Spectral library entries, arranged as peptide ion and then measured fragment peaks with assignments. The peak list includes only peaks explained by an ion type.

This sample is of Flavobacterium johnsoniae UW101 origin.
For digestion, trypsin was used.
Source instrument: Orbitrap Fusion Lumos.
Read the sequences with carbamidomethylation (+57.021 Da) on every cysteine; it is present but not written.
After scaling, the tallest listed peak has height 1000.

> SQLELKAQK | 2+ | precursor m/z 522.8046
Masse 129.102 Int. 274 y1-H2O+
Masse 130.086 Int. 98 y1-NH3+
Masse 147.112 Int. 169 y1+
Masse 188.102 Int. 44 a2+
Masse 198.087 Int. 43 b2-H2O+
Masse 199.071 Int. 92 b2-NH3+
Masse 200.102 Int. 31 int. AQ
Masse 216.097 Int. 1000 b2+
Masse 242.186 Int. 96 int. LK
Masse 243.133 Int. 65 int. LE
Masse 257.160 Int. 51 y2-H2O+
Masse 258.144 Int. 56 y2-NH3+
Masse 275.171 Int. 63 y2+
Masse 311.170 Int. 48 b3-H2O+
Masse 329.181 Int. 131 b3+
Masse 346.208 Int. 194 y3+
Masse 356.217 Int. 43 int. LEL
Masse 415.260 Int. 101 y7++
Masse 442.264 Int. 27 int. ELKA
Masse 458.224 Int. 76 b4+
Masse 470.284 Int. 61 y8-H2O++
Masse 470.778 Int. 88 y8-NH3++
Masse 474.302 Int. 161 y4+
Masse 484.311 Int. 33 int. LELK
Masse 514.295 Int. 27 parent-NH3++
Masse 571.308 Int. 29 b5+
Masse 587.386 Int. 293 y5+
Masse 698.416 Int. 85 y6-H2O+
Masse 699.406 Int. 67 b6+
Masse 716.427 Int. 448 y6+
Masse 770.437 Int. 44 b7+
Masse 811.501 Int. 28 y7-H2O+
Masse 812.487 Int. 81 y7-NH3+
Masse 829.511 Int. 888 y7+
Masse 898.499 Int. 27 b8+
Masse 940.541 Int. 50 y8-NH3+
Probability correct: 99%

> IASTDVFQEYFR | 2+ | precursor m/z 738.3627
Masse 136.076 Int. 26 immonium Y
Masse 157.133 Int. 361 a2+
Masse 159.076 Int. 49 int. AS
Masse 161.092 Int. 27 int. ST-CO
Masse 171.076 Int. 68 int. ST-H2O
Masse 175.119 Int. 124 y1+
Masse 185.128 Int. 331 b2+
Masse 189.087 Int. 27 int. ST
Masse 217.082 Int. 39 int. TD
Masse 254.150 Int. 45 b3-H2O+
Masse 258.108 Int. 23 int. QE
Masse 272.161 Int. 54 b3+
Masse 276.134 Int. 49 int. FQ
Masse 286.103 Int. 124 int. STD-H2O
Masse 298.140 Int. 21 int. TDV-H2O
Masse 304.114 Int. 137 int. STD
Masse 305.161 Int. 30 y2-NH3+
Masse 316.151 Int. 29 int. TDV
Masse 322.188 Int. 82 y2+
Masse 355.198 Int. 19 b4-H2O+
Masse 375.151 Int. 51 int. ASTD
Masse 403.182 Int. 35 int. STDV
Masse 405.177 Int. 41 int. FQE
Masse 468.226 Int. 26 y3-NH3+
Masse 470.224 Int. 27 b5-H2O+
Masse 485.251 Int. 158 y3+
Masse 488.236 Int. 18 b5+
Masse 614.293 Int. 167 y4+
Masse 724.341 Int. 28 y5-H2O+
Masse 725.328 Int. 58 y5-NH3+
Masse 742.352 Int. 337 y5+
Masse 872.396 Int. 33 y6-NH3+
Masse 889.420 Int. 1000 y6+
Masse 971.459 Int. 34 y7-NH3+
Masse 988.488 Int. 496 y7+
Masse 1086.490 Int. 33 y8-NH3+
Masse 1103.515 Int. 492 y8+
Masse 1187.542 Int. 18 y9-NH3+
Masse 1204.562 Int. 276 y9+
Masse 1273.583 Int. 50 y10-H2O+
Masse 1274.570 Int. 27 y10-NH3+
Masse 1291.594 Int. 694 y10+
Masse 1344.620 Int. 20 y11-H2O+
Masse 1362.630 Int. 286 y11+
Probability correct: 99%

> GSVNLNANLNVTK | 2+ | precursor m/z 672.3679
Masse 129.102 Int. 208 y1-H2O+
Masse 130.086 Int. 78 y1-NH3+
Masse 147.113 Int. 176 y1+
Masse 186.087 Int. 106 int. NA
Masse 200.139 Int. 163 int. NL-CO
Masse 214.119 Int. 220 int. VN
Masse 226.119 Int. 320 b3-H2O+
Masse 228.134 Int. 185 int. NL
Masse 244.129 Int. 101 b3+
Masse 248.161 Int. 242 y2+
Masse 341.146 Int. 72 b4-NH3+
Masse 342.177 Int. 60 int. NLN
Masse 347.229 Int. 104 y3+
Masse 358.173 Int. 85 b4+
Masse 413.215 Int. 87 int. NLNA
Masse 443.261 Int. 51 y4-H2O+
Masse 454.230 Int. 47 b5-NH3+
Masse 461.272 Int. 238 y4+
Masse 471.257 Int. 91 b5+
Masse 574.356 Int. 128 y5+
Masse 688.399 Int. 242 y6+
Masse 759.436 Int. 473 y7+
Masse 856.452 Int. 131 y8-NH3+
Masse 873.479 Int. 1000 y8+
Masse 986.563 Int. 360 y9+
Masse 1083.577 Int. 155 y10-NH3+
Masse 1100.605 Int. 333 y10+
Probability correct: 99%

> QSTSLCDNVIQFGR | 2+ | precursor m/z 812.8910
Masse 175.119 Int. 119 y1+
Masse 198.087 Int. 170 b2-H2O+
Masse 216.098 Int. 170 b2+
Masse 232.141 Int. 177 y2+
Masse 379.209 Int. 397 y3+
Masse 507.267 Int. 372 y4+
Masse 620.352 Int. 318 y5+
Masse 719.419 Int. 194 y6+
Masse 803.886 Int. 257 parent-H2O++
Masse 833.463 Int. 418 y7+
Masse 948.491 Int. 408 y8+
Masse 1108.521 Int. 1000 y9+
Masse 1221.601 Int. 422 y10+
Masse 1308.641 Int. 182 y11+
Masse 1309.654 Int. 185 y11+ isotope
Masse 1409.678 Int. 124 y12+
Probability correct: 99%

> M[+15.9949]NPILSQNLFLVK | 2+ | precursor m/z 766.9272
Masse 129.102 Int. 115 y1-H2O+
Masse 147.112 Int. 223 y1+
Masse 183.149 Int. 523 int. PI-CO
Masse 198.087 Int. 189 b2-CH4SO+
Masse 211.144 Int. 290 int. PI
Masse 245.059 Int. 228 b2-NH3+
Masse 246.180 Int. 154 y2+
Masse 262.085 Int. 1000 b2+
Masse 342.112 Int. 117 b3-NH3+
Masse 359.138 Int. 156 b3+
Masse 359.265 Int. 189 y3+
Masse 443.225 Int. 146 int. LSQN
Masse 444.227 Int. 202 a4+
Masse 455.195 Int. 136 b4-NH3+
Masse 472.223 Int. 197 b4+
Masse 506.333 Int. 228 y4+
Masse 733.459 Int. 139 y6+
Masse 948.549 Int. 841 y8+
Masse 1061.634 Int. 873 y9+
Masse 1174.713 Int. 126 y10+
Masse 1175.717 Int. 130 y10+ isotope
Masse 1271.768 Int. 598 y11+
Probability correct: 99%